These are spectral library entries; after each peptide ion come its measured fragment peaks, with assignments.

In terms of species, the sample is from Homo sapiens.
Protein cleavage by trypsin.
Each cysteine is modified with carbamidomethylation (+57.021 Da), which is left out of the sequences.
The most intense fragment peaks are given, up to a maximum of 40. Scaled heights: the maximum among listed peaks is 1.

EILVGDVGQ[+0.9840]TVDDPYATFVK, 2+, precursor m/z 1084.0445
peak 120.081 0.13 [F immonium]
peak 127.086 0.06
peak 136.076 0.06 [Y immonium]
peak 138.055 0.15
peak 147.112 0.06 [y1]
peak 171.077 0.15
peak 185.165 0.08
peak 204.086 0.08
peak 215.139 0.30 [a2]
peak 225.124 0.06 [b2-H2O]
peak 243.134 0.61 [b2]
peak 272.125 0.15 [internal VGD]
peak 338.208 0.15 [b3-H2O]
peak 356.219 0.48 [b3]
peak 385.208 0.14 [internal LVGD]
peak 393.249 0.06 [y3]
peak 401.166 0.06 [internal DVGQ[+0.9840]]
peak 437.276 0.09 [b4-H2O]
peak 494.297 0.12 [y4]
peak 565.334 0.08 [y5]
peak 713.328 0.08
peak 825.450 1.00 [y7]
peak 940.477 0.21 [y8]
peak 951.472 0.06
peak 1055.505 0.37 [y9]
peak 1154.577 0.13 [y10]
peak 1155.559 0.12
peak 1255.619 0.34 [y11]
peak 1384.647 0.09 [y12]
peak 1386.663 0.06
peak 1423.691 0.07 [y13-H2O]
peak 1424.670 0.08 [y13-NH3]
peak 1441.679 0.70 [y13]
peak 1443.701 0.07
peak 1540.759 0.15 [y14]
peak 1712.825 0.26 [y16]
peak 1713.796 0.27
peak 1795.846 0.06
peak 1812.848 0.08
peak 2167.077 0.46 [p]
Confidence in the match: 0.98

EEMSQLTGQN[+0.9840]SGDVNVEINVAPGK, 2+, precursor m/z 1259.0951
peak 126.055 0.06
peak 129.103 0.06 [y1-H2O]
peak 138.055 0.22
peak 147.113 0.06 [y1]
peak 168.066 0.08
peak 171.076 0.08
peak 204.087 0.16
peak 204.134 0.10 [y2]
peak 216.099 0.06 [internal SQ]
peak 259.092 0.12 [b2]
peak 301.187 1.00 [y3]
peak 347.139 0.05 [internal MSQ]
peak 372.123 0.10 [b3-H2O]
peak 372.225 0.45 [y4]
peak 390.133 0.05 [b3]
peak 459.156 0.06 [b4-H2O]
peak 476.186 0.05
peak 569.198 0.05
peak 585.337 0.21 [y6]
peak 587.208 0.11 [b5-H2O]
peak 605.223 0.07 [b5]
peak 698.424 0.10 [y7]
peak 700.299 0.08 [b6-H2O]
peak 718.314 0.10 [b6]
peak 801.342 0.07 [b7-H2O]
peak 819.354 0.05 [b7]
peak 827.462 0.19 [y8]
peak 1040.562 0.07
peak 1082.478 0.05
peak 1241.553 0.06
peak 1311.681 0.09 [y13]
peak 1398.720 0.10 [y14]
peak 1496.686 0.05
peak 1513.748 0.29 [y15]
peak 1624.751 0.06
peak 1641.842 0.05
peak 1698.807 0.18
peak 1799.874 0.32 [y18]
peak 1912.968 0.06 [y19]
peak 2418.161 0.12
Confidence in the match: 0.98